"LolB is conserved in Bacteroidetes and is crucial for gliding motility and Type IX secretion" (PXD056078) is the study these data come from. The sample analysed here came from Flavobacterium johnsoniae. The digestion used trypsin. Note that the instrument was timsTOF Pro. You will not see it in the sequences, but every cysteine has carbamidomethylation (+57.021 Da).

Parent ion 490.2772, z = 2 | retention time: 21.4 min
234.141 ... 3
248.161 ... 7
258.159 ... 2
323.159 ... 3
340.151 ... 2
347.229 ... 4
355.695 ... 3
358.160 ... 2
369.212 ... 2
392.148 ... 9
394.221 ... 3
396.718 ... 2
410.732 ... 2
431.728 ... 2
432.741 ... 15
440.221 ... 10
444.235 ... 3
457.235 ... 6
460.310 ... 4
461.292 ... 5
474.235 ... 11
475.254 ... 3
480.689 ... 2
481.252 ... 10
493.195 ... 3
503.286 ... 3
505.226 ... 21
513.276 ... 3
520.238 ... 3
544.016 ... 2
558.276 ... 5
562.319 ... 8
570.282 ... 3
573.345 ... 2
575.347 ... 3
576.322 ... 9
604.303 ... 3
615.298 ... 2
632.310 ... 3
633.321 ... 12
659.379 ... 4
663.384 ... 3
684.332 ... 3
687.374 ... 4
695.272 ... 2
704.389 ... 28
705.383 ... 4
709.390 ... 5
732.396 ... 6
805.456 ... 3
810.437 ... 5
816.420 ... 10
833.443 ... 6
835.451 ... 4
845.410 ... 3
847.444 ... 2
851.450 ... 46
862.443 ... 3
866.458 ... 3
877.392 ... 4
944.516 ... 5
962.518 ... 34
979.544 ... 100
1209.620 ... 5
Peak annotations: y2 = 248.161 | y3 = 347.229 | y4 = 460.310 | y5 = 575.347 | y6 = 704.389 | y7 = 851.450 | b4 = 520.238 | b5 = 633.321 | b6 = 732.396 | b7 = 833.443 | b2-H2O = 258.159 | b7-NH3 = 816.420 | parent = 979.544 | internal EDL-H2O = 340.151 | internal EDL = 358.160 | internal FED = 392.148 | internal FEDL = 505.226
Best candidate: KFEDLVTK (99%)
Modified residues: none | Molecular formula: C45H74N10O14 | Calculated mass: 978.5386 Da | Intensity explained: 54%